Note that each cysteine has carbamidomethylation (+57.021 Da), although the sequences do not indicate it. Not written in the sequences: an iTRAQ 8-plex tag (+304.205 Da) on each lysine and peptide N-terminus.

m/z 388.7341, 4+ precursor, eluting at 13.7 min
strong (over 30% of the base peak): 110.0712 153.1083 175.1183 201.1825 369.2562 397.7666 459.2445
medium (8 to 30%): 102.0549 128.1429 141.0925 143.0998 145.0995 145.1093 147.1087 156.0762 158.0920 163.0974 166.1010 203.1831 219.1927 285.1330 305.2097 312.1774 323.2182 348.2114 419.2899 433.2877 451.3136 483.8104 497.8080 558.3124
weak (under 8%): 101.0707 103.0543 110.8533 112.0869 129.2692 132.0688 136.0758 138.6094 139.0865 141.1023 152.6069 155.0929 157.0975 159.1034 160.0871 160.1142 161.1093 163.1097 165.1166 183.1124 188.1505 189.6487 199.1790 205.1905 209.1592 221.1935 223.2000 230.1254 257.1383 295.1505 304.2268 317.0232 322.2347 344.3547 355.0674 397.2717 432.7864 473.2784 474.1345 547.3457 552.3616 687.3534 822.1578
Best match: KGAEVFHR [99%]
Mods: only the fixed ones
Formula: C56[13C]14H114N20[15N]2O17
Theoretical neutral mass: 1550.9143 Da
Mass error: -4.5 ppm
Matched intensity: 44%
Bond coverage: 7 of 7
Precursor neutral mass: 1550.907 Da
Annotation: 110.0712 = imm. H | 175.1183 = y1 | 459.2445 = y3 | 397.7666 = b2^2+ | 369.2562 = b1^2+ | 433.2877 = b3^2+ | 497.8080 = b4^2+ | 312.1774 = y2 | 102.0549 = imm. E | 305.2097 = whole tag | 558.3124 = y4 | 158.0920 = y1-NH3 | 112.0869 = imm. R-NH3 | 295.1505 = y2-NH3 | 687.3534 = y5 | 547.3457 = b5^2+ | 230.1254 = y3^2+

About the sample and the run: The sample material stems from Prorocentrum donghaiense. Recorded for this sample: material: cells; medium: K medium in filtered seawater (30 psu); itraq mix: 19, 22, 25 and 28 °C, two biological replicates each. The proteins underwent trypsin digestion. Acquisition: HCD on Q Exactive.